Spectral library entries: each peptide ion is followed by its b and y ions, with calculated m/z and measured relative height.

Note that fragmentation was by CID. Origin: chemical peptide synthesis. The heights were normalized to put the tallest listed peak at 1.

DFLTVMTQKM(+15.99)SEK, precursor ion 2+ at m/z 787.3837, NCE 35
(263.103,0.185) b2+
(276.155,0.029) y2+
(363.187,0.087) y3+
(376.187,0.104) b3+
(434.216,0.015) y7++
(477.234,0.243) b4+
(499.736,0.064) y8++
(510.223,0.254) y4+
(549.270,0.120) y9++
(576.303,0.108) b5+
(599.794,0.353) y10++
(606.294,0.028) b10++
(638.318,0.243) y5+
(656.336,0.497) y11++
(707.343,0.132) b6+
(714.331,0.218) b12++
(729.870,0.875) y12++
(766.376,0.242) y6+
(808.391,0.049) b7+
(867.424,0.602) y7+
(936.450,0.069) b8+
(998.465,1.000) y8+
(1064.544,0.031) b9+
(1097.533,0.466) y9+
(1198.581,0.342) y10+
(1211.580,0.065) b10+
(1298.612,0.068) b11+
(1311.665,0.049) y11+
(1427.655,0.262) b12+
(1458.733,0.002) y12+

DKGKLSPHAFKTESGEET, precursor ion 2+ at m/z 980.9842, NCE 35
(301.151,0.004) b3+
(378.151,0.002) y3+
(429.246,0.051) b4+
(435.172,0.006) y4+
(514.233,0.042) y9++
(522.204,0.030) y5+
(541.293,0.004) b10++
(542.330,0.056) b5+
(605.341,0.007) b11++
(618.281,0.007) y11++
(629.362,0.141) b6+
(651.247,0.019) y6+
(666.807,0.009) y12++
(710.323,0.009) y13++
(720.386,0.059) b13++
(726.414,0.045) b7+
(752.294,0.050) y7+
(763.902,0.056) b14++
(766.865,0.010) y14++
(792.412,0.051) b15++
(830.912,0.066) y15++
(856.934,0.441) b16++
(859.423,0.377) y16++
(863.473,0.236) b8+
(880.389,0.183) y8+
(921.455,1.000) b17++
(923.471,0.748) y17++
(934.510,0.200) b9+
(1027.458,0.183) y9+
(1081.579,0.171) b10+
(1098.495,0.156) y10+
(1209.674,0.170) b11+
(1235.554,0.114) y11+
(1310.722,0.031) b12+
(1332.607,0.442) y12+
(1419.639,0.207) y13+
(1439.764,0.125) b13+
(1526.796,0.010) b14+
(1532.723,0.099) y14+
(1583.818,0.005) b15+
(1660.818,0.010) y15+
(1712.860,0.002) b16+
(1717.839,0.018) y16+
(1841.903,0.001) b17+

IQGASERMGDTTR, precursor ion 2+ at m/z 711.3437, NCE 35
(242.150,0.021) b2+
(276.167,0.043) y2+
(299.171,0.019) b3+
(370.208,0.020) b4+
(377.214,0.570) y3+
(418.706,0.065) y7++
(437.216,0.008) b8++
(457.241,0.019) b5+
(483.227,0.028) y8++
(492.241,0.032) y4+
(523.240,0.065) b10++
(549.263,0.068) y5+
(562.262,0.030) y10++
(573.764,0.057) b11++
(586.283,0.039) b6+
(590.772,0.049) y11++
(624.288,0.041) b12++
(680.303,0.474) y6+
(742.384,0.075) b7+
(836.404,0.037) y7+
(873.425,0.026) b8+
(930.446,0.016) b9+
(965.447,0.007) y8+
(1045.473,1.000) b10+
(1146.521,0.043) b11+
(1180.537,0.029) y11+
(1247.568,0.107) b12+

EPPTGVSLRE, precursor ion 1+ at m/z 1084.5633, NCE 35
(417.246,0.001) y3+
(482.225,0.001) b5+
(504.278,0.001) y4+
(581.293,0.001) b6+
(603.346,0.001) y5+
(660.367,0.004) y6+
(761.415,0.007) y7+
(781.409,0.003) b8+
(858.468,0.040) y8+
(937.510,0.070) b9+
(955.521,1.000) y9+

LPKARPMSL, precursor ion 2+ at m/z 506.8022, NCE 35
(205.642,0.001) b4++
(211.144,0.034) b2+
(219.134,0.020) y2+
(283.692,0.003) b5++
(302.168,0.001) y5++
(332.219,0.001) b6++
(339.239,0.030) b3+
(350.174,0.004) y3+
(397.739,0.029) b7++
(401.734,0.542) y7++
(410.276,0.020) b4+
(441.255,0.116) b8++
(447.227,0.040) y4+
(450.260,1.000) y8++
(566.377,0.052) b5+
(603.328,0.047) y5+
(663.430,0.001) b6+
(674.365,0.215) y6+
(794.471,0.013) b7+
(802.460,0.162) y7+
(881.503,0.011) b8+
(899.513,0.030) y8+